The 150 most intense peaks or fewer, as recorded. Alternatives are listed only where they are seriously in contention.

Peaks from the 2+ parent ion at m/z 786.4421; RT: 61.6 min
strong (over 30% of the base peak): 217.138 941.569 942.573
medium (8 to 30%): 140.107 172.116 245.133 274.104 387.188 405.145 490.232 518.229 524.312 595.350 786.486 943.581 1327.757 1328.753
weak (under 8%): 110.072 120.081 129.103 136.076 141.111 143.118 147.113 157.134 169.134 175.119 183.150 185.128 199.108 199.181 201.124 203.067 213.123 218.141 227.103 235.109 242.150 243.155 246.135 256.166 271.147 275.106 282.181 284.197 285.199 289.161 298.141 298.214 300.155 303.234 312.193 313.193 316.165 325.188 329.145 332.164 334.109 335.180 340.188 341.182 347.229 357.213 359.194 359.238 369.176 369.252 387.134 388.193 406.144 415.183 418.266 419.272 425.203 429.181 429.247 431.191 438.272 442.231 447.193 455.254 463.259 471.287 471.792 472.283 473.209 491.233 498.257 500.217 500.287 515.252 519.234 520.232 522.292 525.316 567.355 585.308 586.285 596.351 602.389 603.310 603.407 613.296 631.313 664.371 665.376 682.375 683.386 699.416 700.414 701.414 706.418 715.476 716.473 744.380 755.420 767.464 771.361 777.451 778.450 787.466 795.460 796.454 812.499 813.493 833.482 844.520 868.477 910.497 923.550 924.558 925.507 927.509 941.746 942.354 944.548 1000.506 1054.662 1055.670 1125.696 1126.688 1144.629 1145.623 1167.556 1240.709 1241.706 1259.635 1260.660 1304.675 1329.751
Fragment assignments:
y1	147.113
y3	347.229
y4	418.266
y5	602.389
y6	715.476
y7	844.520
y8	941.569
y8 2+	471.287
y9	1054.662
y10	1125.696
y11	1240.709
y12	1327.757
y12 2+	664.371
b2	245.133
b3	332.164
b4	447.193
b5	518.229
b6	631.313
y1-H2O	129.103
y8-H2O	923.550
b4-H2O	429.181
b5-H2O	500.217
b6-H2O	613.296
a2	217.138
a5	490.232
internal AI-CO	157.134
internal AI	185.128
internal PE-CO	199.108
internal IS	201.124
internal SD	203.067
internal PE	227.103
internal K(prop)A	256.166
internal SDA	274.104
internal AIP	282.181
internal LK(prop)	298.214
internal DAI	300.155
internal IPE	340.188
internal LK(prop)A	369.252
internal ISDA	387.188
internal PELK(prop)	524.312
internal PELK(prop)A	595.350
internal PELK(prop)AS	682.375
a2 isotope	218.141
b2 isotope	246.135
internal SDA isotope	275.106
internal ISDA isotope	388.193
y4 isotope	419.272
y8 2+ isotope	471.792
a5 isotope	491.233
b5 isotope	519.234
internal PELK(prop) isotope	525.316
internal PELK(prop)A isotope	596.351
y6 isotope	716.473
y8-H2O isotope	924.558
y8 isotope	942.573
y8 2nd isotope	943.581
y9 isotope	1055.670
y11 isotope	1241.706
y12 isotope	1328.753
y12 2nd isotope	1329.751
Leading candidate: MISDAIPELK(prop)ASIK
Chance of being right: 0.90
Modifications: propionylation on K10; Chemical formula: C70H122N16O22S; Monoisotopic mass: 1570.8640 Da; Mass error: +3.6 ppm; Bond coverage: 11 of 13; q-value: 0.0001; Stretches of unproven order: M1-I2, S12-I13

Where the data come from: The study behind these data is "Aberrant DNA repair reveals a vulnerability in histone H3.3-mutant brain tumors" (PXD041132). Sample origin: Homo sapiens. Sample conditions: strain: U2OS; material: cells (histone gel bands from total extract). The proteins had been digested by trypsin. Fragment spectra were generated by HCD and measured on Q Exactive HF.